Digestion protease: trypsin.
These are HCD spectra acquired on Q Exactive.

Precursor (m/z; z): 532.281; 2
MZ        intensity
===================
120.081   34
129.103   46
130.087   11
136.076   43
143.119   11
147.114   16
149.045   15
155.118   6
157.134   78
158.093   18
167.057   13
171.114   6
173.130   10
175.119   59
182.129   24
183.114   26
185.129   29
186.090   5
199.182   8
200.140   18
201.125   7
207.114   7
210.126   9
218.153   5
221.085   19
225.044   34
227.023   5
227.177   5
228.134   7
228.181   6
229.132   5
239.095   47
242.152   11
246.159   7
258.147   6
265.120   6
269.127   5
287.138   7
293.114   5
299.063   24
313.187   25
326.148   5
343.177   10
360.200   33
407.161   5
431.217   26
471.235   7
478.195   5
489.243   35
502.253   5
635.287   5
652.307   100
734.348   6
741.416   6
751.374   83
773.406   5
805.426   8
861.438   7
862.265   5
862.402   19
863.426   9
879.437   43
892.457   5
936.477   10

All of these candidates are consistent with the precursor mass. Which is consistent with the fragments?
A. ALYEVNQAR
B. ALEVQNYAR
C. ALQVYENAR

C: ALQVYENAR.

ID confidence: near certain, 99%
Peak assignments: 175.119 -> y1; 246.159 -> y2; 360.200 -> y3; 489.243 -> y4; 652.307 -> y5; 751.374 -> y6; 879.437 -> y7; 185.129 -> b2; 313.187 -> b3; 158.093 -> y1-NH3; 229.132 -> y2-NH3; 343.177 -> y3-NH3; 471.235 -> y4-H2O; 734.348 -> y6-NH3; 862.402 -> y7-NH3; 431.217 -> y7-H2O^2+; 157.134 -> a2; 186.090 -> int NA; 200.140 -> int QV-CO; 228.134 -> int QV; 242.152 -> int LQ; 265.120 -> int YE-CO; 293.114 -> int YE; 478.195 -> int YENA; 136.076 -> Imm-Y